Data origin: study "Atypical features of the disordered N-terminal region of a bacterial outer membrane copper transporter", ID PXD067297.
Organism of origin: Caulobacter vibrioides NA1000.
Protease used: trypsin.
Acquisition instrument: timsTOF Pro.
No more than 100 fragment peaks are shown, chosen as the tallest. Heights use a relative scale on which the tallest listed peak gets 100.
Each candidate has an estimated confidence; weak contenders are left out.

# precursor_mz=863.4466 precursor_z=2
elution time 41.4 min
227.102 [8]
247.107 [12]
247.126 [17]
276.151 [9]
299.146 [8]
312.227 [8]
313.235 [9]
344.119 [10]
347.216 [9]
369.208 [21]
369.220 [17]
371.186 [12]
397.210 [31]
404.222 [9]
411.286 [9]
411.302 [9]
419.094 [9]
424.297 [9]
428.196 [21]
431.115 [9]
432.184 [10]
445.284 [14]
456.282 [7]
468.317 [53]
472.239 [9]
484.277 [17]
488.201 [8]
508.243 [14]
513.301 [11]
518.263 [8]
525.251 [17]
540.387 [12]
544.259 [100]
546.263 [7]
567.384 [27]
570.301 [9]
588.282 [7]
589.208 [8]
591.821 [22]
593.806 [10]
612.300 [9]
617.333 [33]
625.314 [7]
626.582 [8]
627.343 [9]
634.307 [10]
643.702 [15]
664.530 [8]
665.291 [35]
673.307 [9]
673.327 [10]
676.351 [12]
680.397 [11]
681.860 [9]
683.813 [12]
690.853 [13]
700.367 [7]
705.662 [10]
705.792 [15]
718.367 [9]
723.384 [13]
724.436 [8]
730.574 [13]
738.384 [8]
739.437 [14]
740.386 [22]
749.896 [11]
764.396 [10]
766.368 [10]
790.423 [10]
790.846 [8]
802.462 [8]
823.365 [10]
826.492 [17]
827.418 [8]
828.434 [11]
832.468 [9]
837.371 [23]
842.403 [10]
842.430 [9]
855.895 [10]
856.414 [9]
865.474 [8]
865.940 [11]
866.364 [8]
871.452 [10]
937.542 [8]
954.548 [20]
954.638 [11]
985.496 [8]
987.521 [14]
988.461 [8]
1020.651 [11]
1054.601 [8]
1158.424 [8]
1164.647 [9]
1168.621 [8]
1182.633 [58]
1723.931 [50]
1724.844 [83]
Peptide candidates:
  VVLVGVDGSGAVEPEAVE	0.90
Elemental formula: C75H124N18O28 | Mass error: -2.7 ppm | Explained intensity: 23% | Bonds covered: 8 of 17 | Specificity: one end was not made by the enzyme
Fragment assignments: 247.13 y2 | 312.23 b3 | 397.21 int. AVEP | 411.30 b4 | 468.32 b5 | 544.26 y5 | 567.38 b6 | 673.31 y6 | 739.44 b8 | 865.47 b10-H2O | 1182.63 b13